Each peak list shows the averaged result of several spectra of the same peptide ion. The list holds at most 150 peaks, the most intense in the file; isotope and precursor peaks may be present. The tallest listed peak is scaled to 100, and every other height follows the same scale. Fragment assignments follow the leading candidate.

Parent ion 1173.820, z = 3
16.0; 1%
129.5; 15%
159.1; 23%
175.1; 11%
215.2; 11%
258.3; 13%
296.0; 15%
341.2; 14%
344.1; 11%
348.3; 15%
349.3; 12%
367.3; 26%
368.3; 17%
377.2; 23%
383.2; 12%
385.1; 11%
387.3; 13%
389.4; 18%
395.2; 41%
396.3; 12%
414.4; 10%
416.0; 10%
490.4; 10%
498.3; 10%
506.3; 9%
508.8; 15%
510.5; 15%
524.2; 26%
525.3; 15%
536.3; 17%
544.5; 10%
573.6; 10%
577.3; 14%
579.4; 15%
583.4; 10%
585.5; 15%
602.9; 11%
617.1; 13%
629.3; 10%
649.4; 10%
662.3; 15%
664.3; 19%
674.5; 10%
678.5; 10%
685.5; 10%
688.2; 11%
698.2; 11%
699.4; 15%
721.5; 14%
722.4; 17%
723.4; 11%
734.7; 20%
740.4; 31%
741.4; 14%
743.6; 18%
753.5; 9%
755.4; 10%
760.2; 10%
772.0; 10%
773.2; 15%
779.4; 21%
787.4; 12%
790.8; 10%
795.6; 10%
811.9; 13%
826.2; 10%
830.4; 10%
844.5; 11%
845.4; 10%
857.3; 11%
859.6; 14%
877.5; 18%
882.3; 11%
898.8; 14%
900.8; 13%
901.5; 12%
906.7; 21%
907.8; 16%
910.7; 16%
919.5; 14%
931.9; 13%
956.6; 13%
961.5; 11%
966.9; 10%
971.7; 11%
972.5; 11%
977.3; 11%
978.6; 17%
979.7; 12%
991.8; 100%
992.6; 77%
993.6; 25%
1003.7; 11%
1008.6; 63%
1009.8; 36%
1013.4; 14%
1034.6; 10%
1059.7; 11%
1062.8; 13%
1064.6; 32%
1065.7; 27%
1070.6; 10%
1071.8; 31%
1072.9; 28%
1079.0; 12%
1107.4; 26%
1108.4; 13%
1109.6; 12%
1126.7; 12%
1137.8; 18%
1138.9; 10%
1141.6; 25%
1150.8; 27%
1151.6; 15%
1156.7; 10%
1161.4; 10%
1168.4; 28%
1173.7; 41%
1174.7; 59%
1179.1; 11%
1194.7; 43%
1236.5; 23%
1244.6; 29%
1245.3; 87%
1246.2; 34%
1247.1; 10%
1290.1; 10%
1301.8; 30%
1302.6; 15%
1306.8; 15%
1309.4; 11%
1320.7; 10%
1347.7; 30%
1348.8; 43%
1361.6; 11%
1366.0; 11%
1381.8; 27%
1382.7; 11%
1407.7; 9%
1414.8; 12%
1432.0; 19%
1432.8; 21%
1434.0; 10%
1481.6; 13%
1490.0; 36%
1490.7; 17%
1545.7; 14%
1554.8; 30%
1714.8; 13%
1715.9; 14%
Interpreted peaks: 536.3 y4; 664.3 y5 +Q; 779.4 y6 +D; 1348.8 y13; 991.8 y19++; 1071.8 y20++ +C[Carbamidomethyl]; 1107.4 y21++ +A; 1194.7 y23++ +SS; 1245.3 y24++ +T; 1301.8 y25++ +I; 1381.8 y26++ +C[Carbamidomethyl]; 1490.0 y28++ +DT; 395.2 b4-H2O; 740.4 b7-H2O; 396.3 b4-H2O 13C; 741.4 b7-H2O 13C
Best candidate: EPSVEDTC[Carbamidomethyl]ITSSAC[Carbamidomethyl]PAVDDHPN[Deamidated]SGGGVDQMEEK
Match confidence: 98%
Other contenders: nothing close
Modified residues: carbamidomethylation on C8, carbamidomethylation on C14 and deamidation on N22
Molecular formula: C140H219N39O61S3
Calculated mass: 3518.4396 Da
Explained intensity: 21%
Bonds covered: 12 of 32
Residues whose order the peaks leave open: E1-E5, D6-T7, P15-H20, P21-V27, M30-K33

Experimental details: Sampled organism(s): Zea mays. MS2 fragmentation method: HCD. Expect fragment mass errors of up to 0.5 m/z.